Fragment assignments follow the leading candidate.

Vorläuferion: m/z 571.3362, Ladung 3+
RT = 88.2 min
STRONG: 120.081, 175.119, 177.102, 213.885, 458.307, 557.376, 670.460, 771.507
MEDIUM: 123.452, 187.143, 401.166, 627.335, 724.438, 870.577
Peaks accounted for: y(1) +R at 175.119; y(4) +GII at 458.307; y(5) +V at 557.376; y(6) +I at 670.460; y(7) +T at 771.507; y(8) +V at 870.577; b(6) at 627.335; internal-GDVE at 401.166
Assignment: IGDVEISQVTIVGIIR
Confidence: high
Modifications: none
Elemental formula: C76H134N20O24
Calculated mass: 1710.9880 Da
Mass error: -0.7 ppm
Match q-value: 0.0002
Species: Mus musculus

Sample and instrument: This sample is of Mus musculus origin. Recorded for this sample: strain: mHippoE-2; material: hippocampal cell line lysate; extract: RNA pulldown, streptavidin-agarose, biotin elution. The protein sample was treated with trypsin for digestion. Instrument = Q Exactive HF.